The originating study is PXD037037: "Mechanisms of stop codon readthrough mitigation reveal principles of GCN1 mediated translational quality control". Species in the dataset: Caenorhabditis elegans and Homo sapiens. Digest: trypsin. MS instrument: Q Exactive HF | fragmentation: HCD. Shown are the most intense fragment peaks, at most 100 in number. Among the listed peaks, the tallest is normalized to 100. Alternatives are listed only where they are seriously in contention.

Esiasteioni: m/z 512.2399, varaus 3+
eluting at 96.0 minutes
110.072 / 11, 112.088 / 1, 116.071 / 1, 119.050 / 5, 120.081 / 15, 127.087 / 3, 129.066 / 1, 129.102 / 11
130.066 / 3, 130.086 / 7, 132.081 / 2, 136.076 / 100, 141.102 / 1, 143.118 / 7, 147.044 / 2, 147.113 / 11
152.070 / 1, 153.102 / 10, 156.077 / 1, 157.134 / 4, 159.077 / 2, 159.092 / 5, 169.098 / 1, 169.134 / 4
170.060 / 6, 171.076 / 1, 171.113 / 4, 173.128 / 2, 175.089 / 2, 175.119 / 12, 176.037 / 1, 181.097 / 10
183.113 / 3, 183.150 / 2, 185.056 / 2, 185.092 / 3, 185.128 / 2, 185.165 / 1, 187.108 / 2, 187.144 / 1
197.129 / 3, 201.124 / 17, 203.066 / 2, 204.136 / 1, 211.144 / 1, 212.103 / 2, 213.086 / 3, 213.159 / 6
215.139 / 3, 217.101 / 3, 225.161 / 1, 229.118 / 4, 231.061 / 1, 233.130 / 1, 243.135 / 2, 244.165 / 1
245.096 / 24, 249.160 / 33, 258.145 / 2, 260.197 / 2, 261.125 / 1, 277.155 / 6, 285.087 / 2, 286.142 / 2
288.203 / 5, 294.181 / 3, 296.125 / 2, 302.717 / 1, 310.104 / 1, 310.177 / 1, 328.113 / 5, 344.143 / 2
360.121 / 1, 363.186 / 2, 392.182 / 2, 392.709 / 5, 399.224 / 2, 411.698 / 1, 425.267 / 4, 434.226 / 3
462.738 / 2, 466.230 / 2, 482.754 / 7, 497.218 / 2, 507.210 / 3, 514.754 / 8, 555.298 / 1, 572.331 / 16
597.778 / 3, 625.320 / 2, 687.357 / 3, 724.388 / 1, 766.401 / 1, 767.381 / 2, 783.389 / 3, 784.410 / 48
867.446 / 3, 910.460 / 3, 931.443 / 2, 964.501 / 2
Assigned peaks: [(175.12, "y1+"), (288.20, "y2+"), (425.27, "y3+"), (572.33, "y4+"), (687.36, "y5+"), (784.41, "y6+"), (392.71, "y6++"), (931.44, "y7+"), (466.23, "y7++"), (514.75, "y8++"), (277.16, "b2+"), (392.18, "b3+"), (507.21, "b4+"), (766.40, "y6-H2O+"), (767.38, "y6-NH3+"), (867.45, "y7-CH4SO+"), (434.23, "y7-CH4SO++"), (964.50, "y8-CH4SO+"), (482.75, "y8-CH4SO++"), (249.16, "a2+"), (185.09, "internal-DP-CO"), (201.12, "internal-LD-CO"), (203.07, "internal-DD-CO"), (213.09, "internal-DP"), (217.10, "internal-PM[+15.9949]-CO"), (229.12, "internal-LD"), (231.06, "internal-DD"), (245.10, "internal-PM[+15.9949]"), (328.11, "internal-DDP"), (344.14, "internal-LDD"), (360.12, "internal-DPM[+15.9949]"), (497.22, "internal-PDFH"), (110.07, "imm H"), (112.09, "imm R-NH3"), (120.08, "imm F"), (136.08, "imm Y")]
What it could be:
1) YLDDPM[+15.9949]PDFHLR, probability 0.99
Precursor mass error: +3.7 ppm
Matched intensity: 66%
Neutral mass: 1533.698 Da
Stretches of unproven order: Y1-L2